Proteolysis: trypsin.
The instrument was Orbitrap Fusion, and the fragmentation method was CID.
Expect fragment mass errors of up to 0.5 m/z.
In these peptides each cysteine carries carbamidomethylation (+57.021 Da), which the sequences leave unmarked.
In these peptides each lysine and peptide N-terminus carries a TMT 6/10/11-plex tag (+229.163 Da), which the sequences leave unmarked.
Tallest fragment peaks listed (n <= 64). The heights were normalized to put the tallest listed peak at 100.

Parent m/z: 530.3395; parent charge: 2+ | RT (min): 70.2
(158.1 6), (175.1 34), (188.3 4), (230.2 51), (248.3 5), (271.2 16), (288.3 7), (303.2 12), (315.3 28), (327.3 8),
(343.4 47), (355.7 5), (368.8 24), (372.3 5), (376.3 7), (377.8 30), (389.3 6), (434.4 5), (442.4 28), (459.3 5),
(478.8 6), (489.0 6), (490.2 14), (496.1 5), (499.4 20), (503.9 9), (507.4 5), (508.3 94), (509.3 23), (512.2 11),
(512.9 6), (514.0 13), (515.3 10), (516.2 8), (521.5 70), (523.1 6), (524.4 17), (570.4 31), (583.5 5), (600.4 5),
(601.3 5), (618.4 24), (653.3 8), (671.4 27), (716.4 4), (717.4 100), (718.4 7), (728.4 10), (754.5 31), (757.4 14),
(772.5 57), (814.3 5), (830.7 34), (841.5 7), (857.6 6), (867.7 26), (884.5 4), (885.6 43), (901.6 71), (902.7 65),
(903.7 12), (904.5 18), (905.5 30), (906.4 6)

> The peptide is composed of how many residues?
7 amino acid residues.

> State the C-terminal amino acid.
That is arginine (R).

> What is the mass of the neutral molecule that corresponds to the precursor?
1058.664 Da, from (m/z − 1.00728) × 2.

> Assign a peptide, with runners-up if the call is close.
{"IVQTTLR": "99%"}

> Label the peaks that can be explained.
175.1 (y1); 288.3 (y2); 389.3 (y3); 490.2 (y4); 618.4 (y5); 717.4 (y6); 343.4 (b1); 442.4 (b2); 570.4 (b3); 671.4 (b4); 772.5 (b5); 885.6 (b6); 158.1 (y1-NH3); 271.2 (y2-NH3); 372.3 (y3-NH3); 600.4 (y5-H2O); 754.5 (b5-H2O); 867.7 (b6-H2O); 315.3 (a1); 857.6 (a6); 521.5 (precursor-H2O++); 718.4 (y6 iso1)

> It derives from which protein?
Band 7/Mec-2 family protein (PAPYR_6791, A0ABQ8UGX3), residues 265 to 271.